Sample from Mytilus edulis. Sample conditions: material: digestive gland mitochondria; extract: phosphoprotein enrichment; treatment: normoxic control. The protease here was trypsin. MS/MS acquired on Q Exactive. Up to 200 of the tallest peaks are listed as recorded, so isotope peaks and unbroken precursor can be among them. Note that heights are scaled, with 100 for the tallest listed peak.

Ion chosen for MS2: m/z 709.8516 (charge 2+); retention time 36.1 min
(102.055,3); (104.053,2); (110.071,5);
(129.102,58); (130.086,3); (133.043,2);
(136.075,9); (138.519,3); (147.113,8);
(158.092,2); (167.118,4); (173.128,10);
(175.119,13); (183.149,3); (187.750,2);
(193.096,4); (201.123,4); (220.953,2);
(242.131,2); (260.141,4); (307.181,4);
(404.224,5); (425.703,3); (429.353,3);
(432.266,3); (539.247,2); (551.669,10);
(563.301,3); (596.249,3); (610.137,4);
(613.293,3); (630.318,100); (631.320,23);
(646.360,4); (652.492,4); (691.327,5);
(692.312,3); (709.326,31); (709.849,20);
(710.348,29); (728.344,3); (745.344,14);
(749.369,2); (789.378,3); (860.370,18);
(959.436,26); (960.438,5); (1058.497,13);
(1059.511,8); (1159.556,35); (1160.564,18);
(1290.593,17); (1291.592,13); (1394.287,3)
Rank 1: KMTVVDDPETQR (confidence 99%)
Mods: none; Calculated mass: 1417.6871 Da; Mass error: +1.1 ppm; Bonds covered: 9 of 11; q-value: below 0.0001; Protein: LIM and SH3 domain protein Lasp,LIM zinc-binding domain-containing Nebulette,LIM and SH3 domain protein 1 (MEDL_34503, A0A8S3SQT2); Organism: Mytilus edulis; Stretches of unproven order: P8-E9, T10-Q11
Peak assignments: 102.055 [imm. E]; 104.053 [imm. M]; 158.092 [y1-NH3]; 173.128 [internal-TV-CO]; 175.119 [y1]; 201.123 [internal-TV]; 242.131 [b2-H2O]; 260.141 [b2]; 404.224 [y3]; 613.293 [y5-NH3]; 630.318 [y5]; 631.320 [y5 isotope]; 709.849 [parent++]; 710.348 [parent++ isotope]; 745.344 [y6]; 789.378 [b7]; 860.370 [y7]; 959.436 [y8]; 960.438 [y8 isotope]; 1058.497 [y9]; 1159.556 [y10]; 1160.564 [y10 isotope]; 1290.593 [y11]; 1291.592 [y11 isotope]